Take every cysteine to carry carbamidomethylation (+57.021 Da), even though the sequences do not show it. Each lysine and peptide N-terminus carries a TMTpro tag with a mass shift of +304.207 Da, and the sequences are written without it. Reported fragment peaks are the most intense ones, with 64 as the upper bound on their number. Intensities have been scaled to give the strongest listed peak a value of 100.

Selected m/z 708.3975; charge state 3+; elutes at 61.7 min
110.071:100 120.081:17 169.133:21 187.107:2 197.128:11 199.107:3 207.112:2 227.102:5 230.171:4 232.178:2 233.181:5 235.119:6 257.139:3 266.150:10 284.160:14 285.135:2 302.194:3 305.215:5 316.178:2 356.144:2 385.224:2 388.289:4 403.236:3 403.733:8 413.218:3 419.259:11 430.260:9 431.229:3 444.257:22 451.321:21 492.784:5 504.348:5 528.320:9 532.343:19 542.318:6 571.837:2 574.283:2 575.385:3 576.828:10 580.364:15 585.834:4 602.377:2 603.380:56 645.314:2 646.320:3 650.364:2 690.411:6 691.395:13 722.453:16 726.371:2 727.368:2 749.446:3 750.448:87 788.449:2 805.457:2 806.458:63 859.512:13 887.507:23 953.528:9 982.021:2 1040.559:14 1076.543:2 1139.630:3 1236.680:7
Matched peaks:
| m/z | ion |
|---|---|
| 451.321 | y1 +K |
| 580.364 | y2 +E |
| 806.458 | y4 +PE |
| 403.733 | y4++ |
| 953.528 | y5 +F |
| 1040.559 | y6 +S |
| 1139.630 | y7 +V |
| 1236.680 | y8 +P |
| 419.259 | b1 +N |
| 532.343 | b2 +I |
| 603.380 | b3 +A |
| 750.448 | b4 +F |
| 887.507 | b5 +H |
| 444.257 | b5++ |
| 492.784 | b6++ +P |
| 542.318 | b7++ +V |
| 585.834 | b8++ +S |
| 691.395 | y3-H2O |
| 788.449 | y4-H2O |
| 576.828 | b8-H2O++ |
| 650.364 | b9-H2O++ |
| 504.348 | a2 |
| 575.385 | a3 |
| 722.453 | a4 |
| 859.512 | a5 |
| 169.133 | int. PV-CO |
| 187.107 | int. VS |
| 197.128 | int. PV |
| 199.107 | int. PE-CO |
| 227.102 | int. PE |
| 235.119 | int. HP |
| 257.139 | int. FH-CO |
| 266.150 | int. PVS-H2O |
| 284.160 | int. PVS |
| 285.135 | int. FH |
| 356.144 | int. PEE |
| 431.229 | int. PVSF |
| 110.071 | imm. H |
| 120.081 | imm. F |
| 305.215 | tag ion |
ID: NIAFHPVSFPEEK - firm, 99%
Modifications: only the fixed ones | Elemental formula: C87[13C]14H153N19[15N]4O26 | Calculated mass: 2122.1708 Da | Mass error: -0.1 ppm | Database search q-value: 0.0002 | Order not fixed by the main ion series: P10-E11

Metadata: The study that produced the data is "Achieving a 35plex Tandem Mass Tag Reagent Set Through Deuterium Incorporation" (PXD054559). The biological material was derived from Homo sapiens. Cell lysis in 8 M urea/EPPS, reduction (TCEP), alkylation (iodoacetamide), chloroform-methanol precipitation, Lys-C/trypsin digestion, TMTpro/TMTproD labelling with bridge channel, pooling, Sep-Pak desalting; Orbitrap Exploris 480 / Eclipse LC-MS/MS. Experimental condition: material: cells. Peptides were generated by digestion with trypsin. Tandem mass spectra were obtained by HCD.